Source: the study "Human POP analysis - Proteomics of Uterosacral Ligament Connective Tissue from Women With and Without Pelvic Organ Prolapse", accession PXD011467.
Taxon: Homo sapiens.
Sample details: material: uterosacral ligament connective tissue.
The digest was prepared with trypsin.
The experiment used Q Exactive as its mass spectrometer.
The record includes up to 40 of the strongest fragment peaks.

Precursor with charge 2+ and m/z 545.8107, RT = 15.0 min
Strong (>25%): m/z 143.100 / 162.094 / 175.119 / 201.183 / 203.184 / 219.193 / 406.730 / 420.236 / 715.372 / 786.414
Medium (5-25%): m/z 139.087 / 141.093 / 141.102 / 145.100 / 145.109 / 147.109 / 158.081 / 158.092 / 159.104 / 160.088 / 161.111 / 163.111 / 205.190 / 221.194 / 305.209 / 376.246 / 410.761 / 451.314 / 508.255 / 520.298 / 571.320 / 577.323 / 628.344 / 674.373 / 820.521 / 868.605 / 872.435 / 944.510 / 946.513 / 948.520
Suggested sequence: (+304.21)-ASGPGLER
Posterior probability: 0.99
Modified residues: an iTRAQ 8-plex tag on the N-terminus | Elemental formula: C39[13C]7H79N14[15N]O15 | Theoretical neutral mass: 1089.6085 Da | Precursor mass error: -1.5 ppm | Cleavages seen: 5 of 7 | From protein: Filamin-C (FLNC, Q14315) | Residues: 1160-1167 | Residues the ladder does not order: P4-G5, L6-E7
Interpreted peaks:
175.119	y1
571.320	y5
628.344	y6
715.372	y7
376.246	b1
520.298	b3
674.373	b5
158.092	y1-NH3